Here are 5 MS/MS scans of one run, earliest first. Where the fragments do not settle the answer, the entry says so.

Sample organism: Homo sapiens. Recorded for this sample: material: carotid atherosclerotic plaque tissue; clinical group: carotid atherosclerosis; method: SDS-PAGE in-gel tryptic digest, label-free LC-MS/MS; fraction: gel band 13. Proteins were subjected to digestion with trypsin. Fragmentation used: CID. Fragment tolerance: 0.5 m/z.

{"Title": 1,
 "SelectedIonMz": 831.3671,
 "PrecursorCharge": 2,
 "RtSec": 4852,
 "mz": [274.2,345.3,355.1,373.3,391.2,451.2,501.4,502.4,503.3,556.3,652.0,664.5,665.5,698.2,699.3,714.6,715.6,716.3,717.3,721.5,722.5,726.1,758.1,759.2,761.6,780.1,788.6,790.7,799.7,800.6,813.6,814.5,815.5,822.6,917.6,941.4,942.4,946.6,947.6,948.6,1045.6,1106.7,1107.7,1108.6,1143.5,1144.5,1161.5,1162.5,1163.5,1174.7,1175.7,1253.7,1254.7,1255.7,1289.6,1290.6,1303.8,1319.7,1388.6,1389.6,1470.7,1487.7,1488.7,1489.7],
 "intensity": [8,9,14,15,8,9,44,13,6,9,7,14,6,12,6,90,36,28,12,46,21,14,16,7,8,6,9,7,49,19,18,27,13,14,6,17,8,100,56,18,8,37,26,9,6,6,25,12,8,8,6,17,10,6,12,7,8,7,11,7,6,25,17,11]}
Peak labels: y2 +VR 274.2; y3 +V 373.3; y4 +Q 501.4; y5 +Y 664.5; y6 +G 721.5; y8 +PQ 946.6; y9 +C[Carbamidomethyl] 1106.7; y10 +M[Oxidation] 1253.7; y11(2+) +C[Propionamide] 714.6; y12(2+) +S 758.1; b4 556.3; b5 +C[Carbamidomethyl] 716.3; b7 +PQ 941.4; b9 +GY 1161.5; b10 +Q 1289.6; b11 +V 1388.6; b12 +V 1487.7; b3-18 391.2; b5-18 698.2; b9-18 1143.5; b12-17 1470.7; precursor-18(2+) 822.6; y4 isotope 502.4; y5 isotope 665.5; b5 isotope 717.3; y6 isotope 722.5; b7 isotope 942.4; y8 isotope 947.6; y9 isotope 1107.7; b9 isotope 1162.5; y10 isotope 1254.7; b10 isotope 1290.6; b11 isotope 1389.6; b12 isotope 1488.7
Hits:
1. FSC[Propionamide]M[Oxidation]C[Carbamidomethyl]PQGYQVVR (90%)
Chemical formula: C70H108N20O21S3
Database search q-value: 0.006
Species: Homo sapiens
Order not fixed by the main ion series: P6-Q7

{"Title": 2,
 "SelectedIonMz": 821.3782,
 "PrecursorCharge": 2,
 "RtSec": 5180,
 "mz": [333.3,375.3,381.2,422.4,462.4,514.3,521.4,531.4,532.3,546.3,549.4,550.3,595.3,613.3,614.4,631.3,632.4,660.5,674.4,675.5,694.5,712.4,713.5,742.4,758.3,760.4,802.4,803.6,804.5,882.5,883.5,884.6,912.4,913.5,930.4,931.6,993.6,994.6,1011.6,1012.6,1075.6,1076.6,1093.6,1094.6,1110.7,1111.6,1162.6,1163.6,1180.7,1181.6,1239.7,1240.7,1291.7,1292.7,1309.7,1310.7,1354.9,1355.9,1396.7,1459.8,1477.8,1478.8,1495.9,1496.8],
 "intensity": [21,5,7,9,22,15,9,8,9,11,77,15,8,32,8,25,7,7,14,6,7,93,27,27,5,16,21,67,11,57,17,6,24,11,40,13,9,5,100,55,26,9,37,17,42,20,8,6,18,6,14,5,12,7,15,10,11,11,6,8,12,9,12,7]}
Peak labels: y3 +SVK 333.3; y4 +E 462.4; y5 +S 549.4; y6 +Y 712.4; y7 +K[Acetyl] 882.5; y8 +E 1011.6; y9 +V 1110.7; y10 +E 1239.7; y11 +D 1354.9; b5 532.3; b6 +V 631.3; b7 +E 760.4; b8 +K[Acetyl] 930.4; b9 +Y 1093.6; b10 +S 1180.7; b11 +E 1309.7; b12 +S 1396.7; b13 +V 1495.9; y5-18 531.4; y6-18 694.5; y8-18 993.6; b5-18 514.3; b6-18 613.3; b8-18 912.4; b9-18 1075.6; b10-18 1162.6; b13-18 1477.8; a4 375.3; b7-18 or y12(2+) 742.4; y5 isotope 550.3; b6-18 isotope 614.4; b6 isotope 632.4; y6 isotope 713.5; y7 isotope 883.5; b8-18 isotope 913.5; b8 isotope 931.6; y8 isotope 1012.6; b9-18 isotope 1076.6; b9 isotope 1094.6; y9 isotope 1111.6; b10 isotope 1181.6; y10 isotope 1240.7; b11 isotope 1310.7; y11 isotope 1355.9; b13-18 isotope 1478.8; b13 isotope 1496.8
Hits:
1. GTEDEVEK[Acetyl]YSESVK (90%)
Chemical formula: C69H108N16O30
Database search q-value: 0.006
Species: Homo sapiens
Order not fixed by the main ion series: G1-E3

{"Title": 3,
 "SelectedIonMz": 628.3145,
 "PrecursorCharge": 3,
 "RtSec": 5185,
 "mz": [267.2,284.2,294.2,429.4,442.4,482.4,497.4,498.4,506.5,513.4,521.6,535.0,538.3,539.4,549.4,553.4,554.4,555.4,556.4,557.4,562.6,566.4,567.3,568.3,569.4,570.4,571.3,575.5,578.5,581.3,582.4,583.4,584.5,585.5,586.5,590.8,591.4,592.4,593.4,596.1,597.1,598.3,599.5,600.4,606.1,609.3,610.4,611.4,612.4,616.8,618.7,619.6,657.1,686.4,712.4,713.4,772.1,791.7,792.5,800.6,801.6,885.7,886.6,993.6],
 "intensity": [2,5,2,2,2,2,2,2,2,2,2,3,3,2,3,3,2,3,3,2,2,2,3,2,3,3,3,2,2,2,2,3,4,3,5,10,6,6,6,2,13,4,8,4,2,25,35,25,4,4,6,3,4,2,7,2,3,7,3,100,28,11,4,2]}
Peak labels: y5 549.4; y9(2+) 535.0; y10(2+) +E 599.5; y11(2+) +D 657.1; y14(2+) +GTE 800.6; y15(2+) +K[Acetyl] 885.7; b2 +LK[Acetyl] 284.2; b10(2+) 586.5
Hits:
1. LK[Acetyl]GTEDEVEKYSESVK (90%)
Chemical formula: C81H131N19O32
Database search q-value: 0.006
Species: Homo sapiens
Order not fixed by the main ion series: G3-E5, V8-K10, S12-K16

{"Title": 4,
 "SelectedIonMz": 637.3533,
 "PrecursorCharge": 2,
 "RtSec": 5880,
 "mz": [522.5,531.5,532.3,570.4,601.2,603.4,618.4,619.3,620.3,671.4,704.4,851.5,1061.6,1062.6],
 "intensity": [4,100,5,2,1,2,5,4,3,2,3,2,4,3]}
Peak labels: y5 603.4; y6 +T 704.4; y7 +F 851.5; y9 +PL 1061.6; y9(2+) 531.5; b5 570.4; b6 +T 671.4; y9-18(2+) 522.5; y9 isotope 1062.6
Hits:
1. VIPLFTPQC[Propionamide]GK (35%)

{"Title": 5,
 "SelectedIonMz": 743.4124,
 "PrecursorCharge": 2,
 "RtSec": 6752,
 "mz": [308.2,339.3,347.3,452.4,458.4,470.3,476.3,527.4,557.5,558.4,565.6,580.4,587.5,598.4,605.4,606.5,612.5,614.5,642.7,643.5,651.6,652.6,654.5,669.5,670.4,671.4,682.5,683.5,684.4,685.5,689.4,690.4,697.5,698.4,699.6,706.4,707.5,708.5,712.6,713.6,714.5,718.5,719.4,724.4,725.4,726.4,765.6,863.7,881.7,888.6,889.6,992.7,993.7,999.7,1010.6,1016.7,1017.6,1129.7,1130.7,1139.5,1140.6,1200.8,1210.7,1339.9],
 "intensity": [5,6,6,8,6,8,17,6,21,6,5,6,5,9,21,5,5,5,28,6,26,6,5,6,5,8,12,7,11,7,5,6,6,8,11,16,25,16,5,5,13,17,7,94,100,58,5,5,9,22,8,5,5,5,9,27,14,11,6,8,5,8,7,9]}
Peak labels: y3 +AEK 347.3; y4 +E 476.3; y5 +E 605.4; y6 +L 718.5; y7 +K[Acetyl] 888.6; y8 +Q 1016.7; y9 +L 1129.7; y9(2+) 565.6; y10 +A 1200.8; y11(2+) +T 651.6; b5 470.3; b6 +Q 598.4; b8 +K[Acetyl]L 881.7; b9 +E 1010.6; b11 +EA 1210.7; b12 +E 1339.9; y4-18 458.4; y8-17 999.7; y11-18(2+) 642.7; b4-18 339.3; b5-18 452.4; b6-18 580.4; b8-18 863.7; b9-18 992.7; b9-17 993.7; y5 isotope 606.5; y6 isotope 719.4; y7 isotope 889.6; y8 isotope 1017.6; y9 isotope 1130.7
Hits:
1. LATALQK[Acetyl]LEEAEK (90%)
Chemical formula: C65H112N16O23
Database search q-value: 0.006
Order not fixed by the main ion series: L1-A2